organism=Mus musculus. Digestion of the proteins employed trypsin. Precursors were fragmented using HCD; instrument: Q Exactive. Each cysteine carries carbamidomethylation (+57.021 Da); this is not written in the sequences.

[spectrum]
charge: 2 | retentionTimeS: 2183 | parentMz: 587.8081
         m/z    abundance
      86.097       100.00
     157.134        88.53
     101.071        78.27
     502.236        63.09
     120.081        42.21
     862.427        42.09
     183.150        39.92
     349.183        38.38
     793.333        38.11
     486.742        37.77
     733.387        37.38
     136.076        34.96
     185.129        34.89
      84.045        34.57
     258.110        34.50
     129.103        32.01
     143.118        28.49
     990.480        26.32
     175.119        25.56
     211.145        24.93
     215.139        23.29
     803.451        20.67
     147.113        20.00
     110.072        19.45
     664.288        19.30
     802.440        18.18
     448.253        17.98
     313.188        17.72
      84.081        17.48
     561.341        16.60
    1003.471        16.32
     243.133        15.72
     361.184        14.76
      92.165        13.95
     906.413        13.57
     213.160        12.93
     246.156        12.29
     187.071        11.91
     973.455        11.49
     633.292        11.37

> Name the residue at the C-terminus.
It is arginine (R).

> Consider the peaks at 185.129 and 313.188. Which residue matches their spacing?
The residue mass of glutamine (Q) is 128.059, which matches the gap of 128.059.

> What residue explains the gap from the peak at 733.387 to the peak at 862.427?
It works out to 129.040, which fits glutamate (E) (residue mass 129.043).

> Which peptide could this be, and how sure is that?
ALQEGDLVSSR
P(correct): 99%
Other candidates: none in contention

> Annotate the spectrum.
84.045,imm E-H2O
86.097,imm L/I
101.071,imm Q
157.134,a(2)
175.119,y(1)
185.129,b(2)
187.071,internal-EG
213.160,internal-LV
258.110,internal-QE
313.188,b(3)
349.183,y(3)
448.253,y(4)
486.742,y(9)-H2O++
561.341,y(5)
733.387,y(7)
862.427,y(8)
973.455,y(9)-NH3
990.480,y(9)

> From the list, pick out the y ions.
y1, y3, y4, y5, y7, y8 and y9.

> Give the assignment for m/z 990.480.
At m/z 990.480: y(9), corresponding to the last 9 residues (QEGDLVSSR), charge 1+.

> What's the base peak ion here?
m/z 86.097 is imm L/I: the immonium ion of leucine or isoleucine.